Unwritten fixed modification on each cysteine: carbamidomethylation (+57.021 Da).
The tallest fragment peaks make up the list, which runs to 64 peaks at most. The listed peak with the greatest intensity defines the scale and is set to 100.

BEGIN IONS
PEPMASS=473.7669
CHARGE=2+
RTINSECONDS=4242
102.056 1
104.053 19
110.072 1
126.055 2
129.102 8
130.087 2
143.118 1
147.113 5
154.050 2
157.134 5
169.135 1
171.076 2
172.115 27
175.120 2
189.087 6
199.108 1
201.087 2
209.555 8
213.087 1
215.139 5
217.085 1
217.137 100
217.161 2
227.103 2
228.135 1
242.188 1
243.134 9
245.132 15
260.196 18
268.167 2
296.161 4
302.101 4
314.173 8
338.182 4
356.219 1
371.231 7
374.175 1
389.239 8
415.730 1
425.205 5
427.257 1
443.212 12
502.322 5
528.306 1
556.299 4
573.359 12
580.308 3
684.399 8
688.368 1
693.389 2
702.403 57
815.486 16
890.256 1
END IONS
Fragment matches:
m/z 102.056: E immonium
m/z 104.053: M immonium
m/z 129.102: y1-H2O
m/z 130.087: y1-NH3
m/z 147.113: y1
m/z 201.087: internal EA
m/z 215.139: internal IE-CO
m/z 217.137: a2
m/z 242.188: y2-H2O
m/z 243.134: internal IE
m/z 245.132: b2
m/z 260.196: y2
m/z 296.161: internal IEA-H2O
m/z 314.173: internal IEA
m/z 356.219: internal IEL
m/z 371.231: y3-H2O
m/z 374.175: b3
m/z 389.239: y3
m/z 427.257: internal IEAI
m/z 443.212: internal EAIE
m/z 502.322: y4
m/z 573.359: y5
m/z 702.403: y6
m/z 815.486: y7
Call: MIEAIELK (confidence 0.99)
Elemental formula: C42H75N9O13S | Mass error: -1.3 ppm | Source protein: Elongation factor P (efp, A0A3S6QRH5) | Position in protein: 1-8 | Taxon: Liquorilactobacillus hordei

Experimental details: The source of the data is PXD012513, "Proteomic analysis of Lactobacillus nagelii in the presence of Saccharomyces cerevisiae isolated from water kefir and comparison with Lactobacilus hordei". The sample: organism: Liquorilactobacillus hordei; strain: TMW 1.1822; material: whole culture cells; treatment: none (single culture); time: 10 hour; medium: water kefir medium. Proteins were subjected to digestion with trypsin. MS instrument: Q Exactive HF | fragmentation: HCD.